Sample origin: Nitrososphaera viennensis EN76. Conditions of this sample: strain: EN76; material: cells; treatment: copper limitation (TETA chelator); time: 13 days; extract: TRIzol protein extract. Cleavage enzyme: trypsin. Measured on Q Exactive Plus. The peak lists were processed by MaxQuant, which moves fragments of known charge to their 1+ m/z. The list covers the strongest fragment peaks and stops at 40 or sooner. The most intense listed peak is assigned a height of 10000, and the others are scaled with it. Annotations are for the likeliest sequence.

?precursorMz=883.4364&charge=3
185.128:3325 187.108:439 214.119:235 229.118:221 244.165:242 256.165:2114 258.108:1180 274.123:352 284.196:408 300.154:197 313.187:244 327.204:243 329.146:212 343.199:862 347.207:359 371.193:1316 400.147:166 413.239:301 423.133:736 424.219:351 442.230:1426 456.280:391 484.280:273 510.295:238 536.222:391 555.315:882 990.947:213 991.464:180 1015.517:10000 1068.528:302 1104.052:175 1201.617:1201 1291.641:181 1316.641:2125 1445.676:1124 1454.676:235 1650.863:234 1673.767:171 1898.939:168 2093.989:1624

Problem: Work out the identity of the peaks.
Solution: {"y3": 347.21, "y7²⁺": 424.22, "y9": 1015.52, "y11": 1201.62, "y12": 1316.64, "y13": 1445.68, "y15": 1673.77, "y17²⁺": 990.95, "y18": 2093.99, "y19²⁺": 1104.05, "b2": 185.13, "b3": 256.17, "b4": 327.20, "b5": 442.23, "b6": 555.32, "int. SV": 187.11, "int. DI": 229.12, "int. AAD": 258.11, "int. IC(+57.02)": 274.12, "int. ADI": 300.15, "int. LAAD": 371.19, "int. ADII": 413.24, "int. C(+57.02)FD": 423.13}

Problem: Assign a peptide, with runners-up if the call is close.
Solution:
1. ALAADIIC(+57.02)FDLEDSVPANEKETAR, 0.99

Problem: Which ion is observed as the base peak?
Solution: m/z 1015.517, ion y9, the last 9 residues (PANEKETAR), charge 1+.

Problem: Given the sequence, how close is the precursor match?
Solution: Against the calculated m/z of 883.4339, the error is +2.8 ppm.